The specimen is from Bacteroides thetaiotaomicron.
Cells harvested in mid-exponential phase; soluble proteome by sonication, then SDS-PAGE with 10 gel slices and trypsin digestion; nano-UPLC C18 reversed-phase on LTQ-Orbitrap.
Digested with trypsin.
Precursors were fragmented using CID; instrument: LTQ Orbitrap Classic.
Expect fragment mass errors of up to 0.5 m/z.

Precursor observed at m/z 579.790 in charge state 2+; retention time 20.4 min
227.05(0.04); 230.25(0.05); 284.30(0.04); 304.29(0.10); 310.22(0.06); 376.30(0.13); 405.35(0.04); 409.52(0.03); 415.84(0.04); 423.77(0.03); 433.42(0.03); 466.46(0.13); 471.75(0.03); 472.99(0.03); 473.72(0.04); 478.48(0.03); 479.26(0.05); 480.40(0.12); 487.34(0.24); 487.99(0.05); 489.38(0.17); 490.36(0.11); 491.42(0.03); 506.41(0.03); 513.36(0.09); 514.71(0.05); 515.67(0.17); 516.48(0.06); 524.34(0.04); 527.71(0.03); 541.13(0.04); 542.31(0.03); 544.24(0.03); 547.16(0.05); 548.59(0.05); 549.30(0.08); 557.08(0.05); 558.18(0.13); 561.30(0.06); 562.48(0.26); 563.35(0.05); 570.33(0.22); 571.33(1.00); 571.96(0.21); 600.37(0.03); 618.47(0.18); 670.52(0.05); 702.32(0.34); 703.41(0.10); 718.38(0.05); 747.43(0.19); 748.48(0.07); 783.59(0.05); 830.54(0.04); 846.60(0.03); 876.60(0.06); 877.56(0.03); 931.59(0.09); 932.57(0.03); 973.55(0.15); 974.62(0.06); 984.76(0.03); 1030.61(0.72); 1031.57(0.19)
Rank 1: KGPEEEISNR
Posterior probability: 99%
Calculated monoisotopic mass: 1157.5677 Da
Matched intensity: 36%
Backbone bonds with an ion: 7 of 9
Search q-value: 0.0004
Residues the ladder does not order: S8-R10
Annotated peaks: 376.30 y3; 487.34 y8^2; 489.38 y4; 513.36 a5; 524.34 b5-17; 600.37 y5-18; 618.47 y5; 670.52 b6; 747.43 y6; 748.48 y6 M+1; 783.59 b7; 876.60 y7; 877.56 y7 M+1; 973.55 y8; 974.62 y8 M+1; 1030.61 y9; 1031.57 y9 M+1